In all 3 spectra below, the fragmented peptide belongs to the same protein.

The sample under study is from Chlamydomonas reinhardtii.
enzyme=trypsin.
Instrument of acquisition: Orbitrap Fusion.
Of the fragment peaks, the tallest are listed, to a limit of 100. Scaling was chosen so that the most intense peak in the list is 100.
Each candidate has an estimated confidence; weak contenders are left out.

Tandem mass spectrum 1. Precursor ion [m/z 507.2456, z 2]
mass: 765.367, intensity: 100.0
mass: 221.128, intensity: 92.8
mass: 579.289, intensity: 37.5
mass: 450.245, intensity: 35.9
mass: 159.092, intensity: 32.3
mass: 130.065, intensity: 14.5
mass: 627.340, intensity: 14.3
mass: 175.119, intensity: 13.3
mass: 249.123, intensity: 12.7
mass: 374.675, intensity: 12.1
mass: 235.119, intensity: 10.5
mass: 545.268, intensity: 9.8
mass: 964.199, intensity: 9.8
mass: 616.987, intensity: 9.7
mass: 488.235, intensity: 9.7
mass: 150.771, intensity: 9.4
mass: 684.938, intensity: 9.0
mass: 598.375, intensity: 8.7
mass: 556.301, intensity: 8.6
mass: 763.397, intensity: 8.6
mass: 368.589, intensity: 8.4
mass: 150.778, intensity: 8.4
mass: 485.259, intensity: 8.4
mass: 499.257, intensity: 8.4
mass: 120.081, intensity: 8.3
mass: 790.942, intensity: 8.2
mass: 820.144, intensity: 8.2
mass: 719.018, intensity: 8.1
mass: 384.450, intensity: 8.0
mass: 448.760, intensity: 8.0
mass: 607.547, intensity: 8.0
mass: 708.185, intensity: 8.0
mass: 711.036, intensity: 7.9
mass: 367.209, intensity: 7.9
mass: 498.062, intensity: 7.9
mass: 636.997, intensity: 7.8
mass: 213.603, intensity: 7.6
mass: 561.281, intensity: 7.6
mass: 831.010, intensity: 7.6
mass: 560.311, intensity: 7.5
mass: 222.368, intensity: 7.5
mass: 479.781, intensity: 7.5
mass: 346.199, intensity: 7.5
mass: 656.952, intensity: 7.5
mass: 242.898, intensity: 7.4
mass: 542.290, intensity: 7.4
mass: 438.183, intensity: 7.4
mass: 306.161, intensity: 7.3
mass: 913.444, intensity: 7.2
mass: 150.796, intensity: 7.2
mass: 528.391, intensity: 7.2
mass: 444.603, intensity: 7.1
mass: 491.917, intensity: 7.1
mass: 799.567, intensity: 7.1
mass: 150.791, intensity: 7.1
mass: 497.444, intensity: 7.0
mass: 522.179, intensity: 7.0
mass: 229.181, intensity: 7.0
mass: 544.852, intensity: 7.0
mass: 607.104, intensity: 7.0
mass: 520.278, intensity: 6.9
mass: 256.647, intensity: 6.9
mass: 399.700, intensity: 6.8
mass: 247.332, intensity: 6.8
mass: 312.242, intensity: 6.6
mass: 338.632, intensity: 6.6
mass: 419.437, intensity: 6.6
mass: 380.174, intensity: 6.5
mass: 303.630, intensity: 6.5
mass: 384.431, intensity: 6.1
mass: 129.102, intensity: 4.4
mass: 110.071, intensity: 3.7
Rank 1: TFWEAFGR
Confidence in the match: 99%
Interpreted peaks:
- imm(F), 120.081
- imm(W), 159.092
- y1, 175.119
- a2, 221.128
- b2, 249.123
- y6-17^2, 374.675
- y4, 450.245
- y5-18, 561.281
- y5, 579.289
- y6, 765.367

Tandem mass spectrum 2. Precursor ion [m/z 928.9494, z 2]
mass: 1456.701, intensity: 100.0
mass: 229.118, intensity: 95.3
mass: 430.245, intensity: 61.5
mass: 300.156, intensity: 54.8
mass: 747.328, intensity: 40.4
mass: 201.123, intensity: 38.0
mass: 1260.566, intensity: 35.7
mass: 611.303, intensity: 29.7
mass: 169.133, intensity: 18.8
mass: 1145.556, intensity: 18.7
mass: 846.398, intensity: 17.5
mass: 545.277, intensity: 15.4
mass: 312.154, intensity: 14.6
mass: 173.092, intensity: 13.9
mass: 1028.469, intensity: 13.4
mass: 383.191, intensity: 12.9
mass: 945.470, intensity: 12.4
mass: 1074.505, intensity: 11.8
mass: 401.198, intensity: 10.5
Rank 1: VEATPVDAEVVSDDPWK
Confidence in the match: 99%
Interpreted peaks:
- int. AT, 173.092
- a2, 201.123
- b2, 229.118
- b3, 300.156
- int. PVD, 312.154
- b4-18, 383.191
- b4, 401.198
- y3, 430.245
- y4, 545.277
- int. PVDAEV, 611.303
- y6, 747.328
- y7, 846.398
- y8, 945.470
- y9, 1074.505
- y10, 1145.556
- y11, 1260.566
- y13, 1456.701

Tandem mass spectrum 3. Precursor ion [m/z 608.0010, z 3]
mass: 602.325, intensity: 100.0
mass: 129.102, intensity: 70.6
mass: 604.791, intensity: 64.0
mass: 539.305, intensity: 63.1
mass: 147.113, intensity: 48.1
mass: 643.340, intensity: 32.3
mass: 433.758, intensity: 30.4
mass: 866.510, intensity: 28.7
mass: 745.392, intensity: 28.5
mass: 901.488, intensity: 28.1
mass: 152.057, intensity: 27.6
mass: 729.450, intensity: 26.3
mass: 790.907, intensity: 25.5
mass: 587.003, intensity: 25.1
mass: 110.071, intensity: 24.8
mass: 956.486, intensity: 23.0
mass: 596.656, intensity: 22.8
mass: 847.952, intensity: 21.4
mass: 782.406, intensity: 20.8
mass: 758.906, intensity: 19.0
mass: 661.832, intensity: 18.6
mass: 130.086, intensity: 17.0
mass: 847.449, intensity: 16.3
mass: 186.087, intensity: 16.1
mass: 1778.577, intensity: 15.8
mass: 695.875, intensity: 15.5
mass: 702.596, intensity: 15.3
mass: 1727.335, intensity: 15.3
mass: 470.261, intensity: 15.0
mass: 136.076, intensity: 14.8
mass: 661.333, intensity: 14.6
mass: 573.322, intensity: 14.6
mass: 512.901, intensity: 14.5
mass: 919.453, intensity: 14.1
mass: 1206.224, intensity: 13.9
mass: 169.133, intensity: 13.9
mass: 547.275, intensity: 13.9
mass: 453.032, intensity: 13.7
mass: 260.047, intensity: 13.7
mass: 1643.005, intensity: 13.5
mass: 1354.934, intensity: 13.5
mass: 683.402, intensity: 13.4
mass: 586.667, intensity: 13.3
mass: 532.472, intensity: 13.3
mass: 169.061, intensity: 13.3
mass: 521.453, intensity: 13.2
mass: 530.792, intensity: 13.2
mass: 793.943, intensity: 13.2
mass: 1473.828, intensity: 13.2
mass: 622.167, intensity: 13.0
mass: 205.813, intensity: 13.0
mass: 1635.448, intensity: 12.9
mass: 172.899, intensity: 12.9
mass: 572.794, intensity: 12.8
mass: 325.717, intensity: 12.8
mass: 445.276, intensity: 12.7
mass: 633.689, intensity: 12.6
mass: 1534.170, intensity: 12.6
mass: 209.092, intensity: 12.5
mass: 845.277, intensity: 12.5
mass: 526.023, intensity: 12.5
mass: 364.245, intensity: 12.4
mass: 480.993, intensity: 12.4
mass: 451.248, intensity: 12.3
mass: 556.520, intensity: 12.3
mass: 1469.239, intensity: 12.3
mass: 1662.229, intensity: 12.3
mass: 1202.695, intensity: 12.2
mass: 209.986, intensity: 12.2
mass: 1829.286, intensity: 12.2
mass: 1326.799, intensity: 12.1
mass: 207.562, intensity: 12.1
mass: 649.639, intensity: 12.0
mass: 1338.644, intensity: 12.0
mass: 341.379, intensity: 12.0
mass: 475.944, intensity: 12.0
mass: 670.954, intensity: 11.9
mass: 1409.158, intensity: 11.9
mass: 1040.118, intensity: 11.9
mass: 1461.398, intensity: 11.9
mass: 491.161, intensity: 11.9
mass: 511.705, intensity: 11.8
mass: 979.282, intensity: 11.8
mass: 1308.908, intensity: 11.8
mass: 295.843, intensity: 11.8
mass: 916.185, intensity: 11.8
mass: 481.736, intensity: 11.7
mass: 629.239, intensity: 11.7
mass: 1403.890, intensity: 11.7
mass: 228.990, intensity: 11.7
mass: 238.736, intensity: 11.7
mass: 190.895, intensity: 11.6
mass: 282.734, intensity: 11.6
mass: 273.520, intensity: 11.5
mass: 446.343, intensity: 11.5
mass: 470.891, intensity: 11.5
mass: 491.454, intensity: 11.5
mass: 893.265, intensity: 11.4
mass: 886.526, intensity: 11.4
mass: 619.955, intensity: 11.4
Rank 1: KIM(ox)EINPNHDIIAGIK
Confidence in the match: 99%
Interpreted peaks:
- imm(H), 110.071
- y1-18, 129.102
- y1-17, 130.086
- y1, 147.113
- y8^2, 433.758
- y10-17^2, 530.792
- y10^2, 539.305
- b9^2, 547.275
- prec-64^3, 586.667
- prec-64^3 isotope, 587.003
- prec-17^3, 602.325
- b10^2, 604.791
- b11^2, 661.333
- b11^2 isotope, 661.832
- y7, 729.450
- b6, 745.392
- y14-64^2, 758.906
- y14^2, 790.907
- y15^2, 847.449
- y15^2 isotope, 847.952
- y8, 866.510
- b8, 956.486

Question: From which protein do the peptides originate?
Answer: Heat shock protein 90C (HSP90C, Q66T67).

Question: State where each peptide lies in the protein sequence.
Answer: TFWEAFGR (489-496), KIMEINPNHDIIAGIK (691-706), VEATPVDAEVVSDDPWK (791-807).

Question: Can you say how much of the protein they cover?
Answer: Sequence coverage is 5% (41 of 810 residues).